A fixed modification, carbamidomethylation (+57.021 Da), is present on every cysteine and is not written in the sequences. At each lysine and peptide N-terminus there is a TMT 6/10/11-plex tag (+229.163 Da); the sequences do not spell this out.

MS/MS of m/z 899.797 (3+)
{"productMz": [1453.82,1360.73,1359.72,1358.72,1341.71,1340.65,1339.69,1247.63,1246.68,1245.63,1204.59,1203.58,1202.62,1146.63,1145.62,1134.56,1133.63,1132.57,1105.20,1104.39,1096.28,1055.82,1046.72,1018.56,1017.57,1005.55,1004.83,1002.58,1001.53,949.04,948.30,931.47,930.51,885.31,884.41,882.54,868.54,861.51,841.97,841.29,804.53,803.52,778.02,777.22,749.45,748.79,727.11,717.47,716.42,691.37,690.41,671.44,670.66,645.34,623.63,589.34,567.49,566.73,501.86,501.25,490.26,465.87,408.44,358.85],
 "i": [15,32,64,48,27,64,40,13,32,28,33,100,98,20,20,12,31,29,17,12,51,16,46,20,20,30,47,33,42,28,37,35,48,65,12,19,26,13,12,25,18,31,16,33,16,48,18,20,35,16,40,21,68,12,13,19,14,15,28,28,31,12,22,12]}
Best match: GTAEGAVDAMLLHGQDVITVSNGGR
Est. probability: 0.99
Modified residues: only the fixed ones; Molecular formula: C110[13C]4H190N33[15N]O39S; Theoretical neutral mass: 2696.3755 Da; Share of listed intensity explained: 52%; Cleavages seen: 16 of 24; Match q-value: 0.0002; Source protein: ER membrane protein complex subunit 1 (EMC1, Q8N766); Organism: Homo sapiens; Precursor neutral mass: 2696.369 Da
Peaks accounted for: {"y(12)": 1202.62, "y(13)^2": 670.66, "b(13)^2": 748.79, "b(12)": 1358.72, "b(8)": 930.51, "b(18)^2": 1004.83, "b(9)": 1001.53, "y(7)": 690.41, "y(13)": 1339.69, "b(17)^2": 948.30, "b(8)+i": 931.47, "b(6)": 716.42, "b(9)+i": 1002.58, "b(14)^2": 777.22, "y(5)": 490.26, "y(8)": 803.52, "b(10)": 1132.57, "b(11)": 1245.63, "b(15)^2": 841.29, "b(7)^2": 408.44, "y(10)": 1017.57, "b(6)+i": 717.47, "y(11)": 1145.62, "y(6)": 589.34, "y(8)+i": 804.53, "y(14)^2": 727.11, "y(7)+i": 691.37, "y(21)^2": 1055.82, "y(17)^2": 884.41, "b(8)^2": 465.87, "b(6)^2": 358.85, "b(5)": 645.34}

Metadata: The sample analysed here came from Homo sapiens. Recorded for this sample: fraction: 2. Protease used: trypsin. Run on Orbitrap Fusion Lumos, fragmented with CID. Fragment m/z values are accurate only to about 0.5.